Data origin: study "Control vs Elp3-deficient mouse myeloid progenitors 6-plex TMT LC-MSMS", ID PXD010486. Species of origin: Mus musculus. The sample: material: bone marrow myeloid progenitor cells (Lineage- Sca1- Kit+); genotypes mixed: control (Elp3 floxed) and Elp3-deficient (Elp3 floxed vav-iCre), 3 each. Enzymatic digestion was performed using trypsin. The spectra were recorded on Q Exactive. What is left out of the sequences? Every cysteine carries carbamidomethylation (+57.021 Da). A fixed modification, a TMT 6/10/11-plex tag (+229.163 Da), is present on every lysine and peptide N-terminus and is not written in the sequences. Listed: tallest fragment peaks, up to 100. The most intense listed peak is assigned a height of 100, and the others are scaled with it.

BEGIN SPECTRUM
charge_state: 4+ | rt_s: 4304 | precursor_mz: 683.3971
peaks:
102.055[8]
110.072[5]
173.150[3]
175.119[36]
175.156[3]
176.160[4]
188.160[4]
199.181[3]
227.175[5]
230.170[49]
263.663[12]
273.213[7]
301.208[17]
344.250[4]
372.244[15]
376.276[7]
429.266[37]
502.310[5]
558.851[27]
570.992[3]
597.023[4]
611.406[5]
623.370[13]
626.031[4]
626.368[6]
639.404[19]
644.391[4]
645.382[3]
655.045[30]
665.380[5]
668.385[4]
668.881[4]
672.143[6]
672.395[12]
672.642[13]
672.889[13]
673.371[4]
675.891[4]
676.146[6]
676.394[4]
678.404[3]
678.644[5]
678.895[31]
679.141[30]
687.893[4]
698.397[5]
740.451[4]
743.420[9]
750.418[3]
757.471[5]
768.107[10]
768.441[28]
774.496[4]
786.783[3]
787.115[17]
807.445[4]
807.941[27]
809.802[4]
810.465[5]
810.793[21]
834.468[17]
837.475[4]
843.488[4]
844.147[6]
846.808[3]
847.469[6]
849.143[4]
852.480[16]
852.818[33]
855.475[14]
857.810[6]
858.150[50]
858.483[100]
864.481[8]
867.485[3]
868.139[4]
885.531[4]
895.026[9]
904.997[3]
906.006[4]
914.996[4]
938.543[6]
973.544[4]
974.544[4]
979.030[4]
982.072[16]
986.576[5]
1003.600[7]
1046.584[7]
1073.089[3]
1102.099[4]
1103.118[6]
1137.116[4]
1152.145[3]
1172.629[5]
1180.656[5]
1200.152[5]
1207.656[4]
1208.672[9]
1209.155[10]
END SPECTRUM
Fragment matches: 175.12 = y1 +R, 774.50 = y4 +LKE, 1003.60 = y6 +TQ, 502.31 = y6++, 558.85 = y7++ +I, 623.37 = y8++ +E, 687.89 = y9++ +E, 895.03 = y11++ +GK, 597.02 = y11+++, 938.54 = y12++ +S, 626.03 = y12+++, 982.07 = y13++ +S, 655.05 = y13+++, 1046.58 = y14++ +E, 1103.12 = y15++ +L, 768.11 = y16+++ +P, 787.12 = y17+++ +G, 810.79 = y18+++ +A, 301.21 = b1 +A, 372.24 = b2 +A, 429.27 = b3 +G, 639.40 = b5 +PL, 768.44 = b6 +E, 855.48 = b7 +S, 678.90 = b10++ +SGK, 743.42 = b11++ +E, 807.94 = b12++ +E, 864.48 = b13++ +I, 915.00 = b14++ +T, 979.03 = b15++ +Q, 809.80 = b17+++ +LK, 852.82 = b18+++ +E, 644.39 = y3-NH3, 757.47 = y4-NH3, 885.53 = y5-NH3, 986.58 = y6-NH3, 973.54 = y13-NH3++, 837.48 = b7-H2O, 906.01 = b14-H2O++, 273.21 = a1, 344.25 = a2, 611.41 = a5, 740.45 = a6, 679.14 = p-NH3++++, 673.37 = int(GKEE), 102.06 = imm E, 230.17 = intact tag, 626.37 = y12+++ iso1
Top candidate: AAGPLESSGKEEITQLKER, confident, 99%
Modifications: only the fixed ones
Formula: C110[13C]12H207N28[15N]3O38
Theoretical neutral mass: 2729.5532 Da
Error: +2.2 ppm
Share of listed intensity explained: 59%
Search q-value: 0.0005
Species: Mus musculus
Neutral mass: 2729.559 Da
Order taken from the database: G9-K10, L16-K17